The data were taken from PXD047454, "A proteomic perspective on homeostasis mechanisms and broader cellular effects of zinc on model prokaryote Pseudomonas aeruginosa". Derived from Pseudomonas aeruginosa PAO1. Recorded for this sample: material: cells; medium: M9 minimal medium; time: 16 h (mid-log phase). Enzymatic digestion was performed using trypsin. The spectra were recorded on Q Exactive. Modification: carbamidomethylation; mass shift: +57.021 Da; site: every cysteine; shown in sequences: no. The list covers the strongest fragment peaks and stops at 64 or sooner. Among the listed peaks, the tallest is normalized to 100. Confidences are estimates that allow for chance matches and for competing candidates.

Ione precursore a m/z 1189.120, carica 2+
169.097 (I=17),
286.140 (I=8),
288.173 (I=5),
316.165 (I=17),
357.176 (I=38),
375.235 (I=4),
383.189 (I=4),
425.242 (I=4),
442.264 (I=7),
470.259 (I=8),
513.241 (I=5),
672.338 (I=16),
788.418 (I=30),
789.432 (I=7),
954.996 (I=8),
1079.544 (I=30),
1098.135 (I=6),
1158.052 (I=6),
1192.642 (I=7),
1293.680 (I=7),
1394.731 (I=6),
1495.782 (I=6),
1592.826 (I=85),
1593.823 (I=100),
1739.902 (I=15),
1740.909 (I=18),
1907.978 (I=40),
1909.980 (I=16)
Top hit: AGLDLPAFPTTTIGSFPQTSSIR
Posterior probability: 99%
Modified residues: none | Elemental formula: C107H169N27O34 | Theoretical neutral mass: 2376.2325 Da | Explained intensity: 85% | Backbone bonds with an ion: 11 of 22 | Taxon: Pseudomonas aeruginosa
Explained peaks: 375.24 y3 | 788.42 y7 | 1079.54 y10 | 1192.64 y11 | 1293.68 y12 | 1394.73 y13 | 1495.78 y14 | 1592.83 y15 | 1739.90 y16 | 1907.98 y18 | 357.18 b4 | 470.26 b5 | 442.26 a5 | 169.10 internal-PA | 286.14 internal-GLD | 316.17 internal-PAF | 1593.82 y15 M+1 | 1740.91 y16 M+1